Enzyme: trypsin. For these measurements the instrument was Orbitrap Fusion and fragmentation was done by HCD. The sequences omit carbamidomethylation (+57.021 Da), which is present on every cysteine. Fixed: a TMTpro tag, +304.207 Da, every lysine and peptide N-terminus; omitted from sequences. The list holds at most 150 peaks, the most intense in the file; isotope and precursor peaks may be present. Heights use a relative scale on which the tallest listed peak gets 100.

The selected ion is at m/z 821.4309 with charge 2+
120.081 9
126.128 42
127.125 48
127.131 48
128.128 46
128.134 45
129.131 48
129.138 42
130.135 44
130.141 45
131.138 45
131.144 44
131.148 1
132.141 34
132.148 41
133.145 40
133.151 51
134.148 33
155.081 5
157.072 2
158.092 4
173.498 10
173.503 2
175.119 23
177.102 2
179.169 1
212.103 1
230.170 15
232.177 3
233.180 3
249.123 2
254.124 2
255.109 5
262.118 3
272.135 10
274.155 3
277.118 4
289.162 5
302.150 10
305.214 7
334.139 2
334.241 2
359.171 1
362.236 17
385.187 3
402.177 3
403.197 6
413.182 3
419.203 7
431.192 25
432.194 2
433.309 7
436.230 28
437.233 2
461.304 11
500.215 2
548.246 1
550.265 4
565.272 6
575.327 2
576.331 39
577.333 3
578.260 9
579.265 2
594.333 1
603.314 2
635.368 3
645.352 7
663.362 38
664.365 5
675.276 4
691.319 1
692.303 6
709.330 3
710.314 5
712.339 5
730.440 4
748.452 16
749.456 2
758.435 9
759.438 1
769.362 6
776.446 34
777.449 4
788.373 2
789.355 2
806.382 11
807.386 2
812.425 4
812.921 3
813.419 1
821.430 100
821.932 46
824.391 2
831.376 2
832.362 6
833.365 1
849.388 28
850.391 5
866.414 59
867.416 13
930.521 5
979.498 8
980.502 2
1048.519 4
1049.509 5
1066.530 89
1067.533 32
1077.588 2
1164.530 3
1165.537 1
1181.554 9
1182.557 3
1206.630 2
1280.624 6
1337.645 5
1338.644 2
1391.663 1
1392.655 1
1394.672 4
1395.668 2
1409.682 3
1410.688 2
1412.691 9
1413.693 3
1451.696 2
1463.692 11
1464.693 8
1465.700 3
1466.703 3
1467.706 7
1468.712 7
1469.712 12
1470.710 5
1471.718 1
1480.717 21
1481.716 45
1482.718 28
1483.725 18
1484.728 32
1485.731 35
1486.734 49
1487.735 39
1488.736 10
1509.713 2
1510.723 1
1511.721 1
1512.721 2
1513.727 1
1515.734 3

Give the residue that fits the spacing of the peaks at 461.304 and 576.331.
Gap of 115.027 observed, consistent with residue mass 115.027 for aspartate (D).

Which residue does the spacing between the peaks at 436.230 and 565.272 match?
Gap 129.042: glutamate (E), residue mass 129.043.

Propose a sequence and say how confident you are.
GVDSIPGFEFNR
Confidence in the match: very strong

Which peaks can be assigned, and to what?
y1 at 175.119 | y2 at 289.162 | y3 at 436.230 | y4 at 565.272 | y5 at 712.339 | y6 at 769.362 | y6^2 at 385.187 | y7 at 866.414 | y8 at 979.498 | y9 at 1066.530 | y10 at 1181.554 | y11 at 1280.624 | b1 at 362.236 | b2 at 461.304 | b3 at 576.331 | b4 at 663.362 | b5 at 776.446 | b7 at 930.521 | b8 at 1077.588 | b9 at 1206.630 | y1-NH3 at 158.092 | y2-NH3 at 272.135 | y3-NH3 at 419.203 | y4-NH3 at 548.246 | y7-NH3 at 849.388 | y9-H2O at 1048.519 | y9-NH3 at 1049.509 | y10-NH3 at 1164.530 | b4-H2O at 645.352 | b5-H2O at 758.435 | a1 at 334.241 | a2 at 433.309 | a4 at 635.368 | a5 at 748.452 | precursor-H2O^2 at 812.425 | precursor^2 at 821.430 | internal PG at 155.081 | internal FE-CO at 249.123 | internal FN at 262.118 | internal FE at 277.118 | internal PGF at 302.150 | internal GFE at 334.139 | internal PGFE at 431.192 | internal PGFEF at 578.260 | internal PGFEFN at 692.303 | immonium F at 120.081 | intact tag at 305.214 | tag reporter at 126.128 | tag reporter at 127.125 | tag reporter at 127.131 | tag reporter at 128.128 | tag reporter at 128.134 | tag reporter at 129.131 | tag reporter at 129.138 | tag reporter at 130.135 | tag reporter at 130.141 | tag reporter at 131.138 | tag reporter at 131.144 | tag reporter at 131.148 | tag reporter at 132.141 | tag reporter at 132.148 | tag reporter at 133.145 | tag reporter at 133.151 | tag reporter at 134.148 | internal PGFE iso1 at 432.194 | y3 iso1 at 437.233 | b3 iso1 at 577.333 | internal PGFEF iso1 at 579.265 | b4 iso1 at 664.365 | a5 iso1 at 749.456 | b5-H2O iso1 at 759.438 | b5 iso1 at 777.449 | precursor-H2O^2 iso1 at 812.921 | precursor-H2O^2 iso2 at 813.419 | precursor^2 iso1 at 821.932 | y7-NH3 iso1 at 850.391 | y7 iso1 at 867.416 | y8 iso1 at 980.502 | y9 iso1 at 1067.533 | y10-NH3 iso1 at 1165.537 | y10 iso1 at 1182.557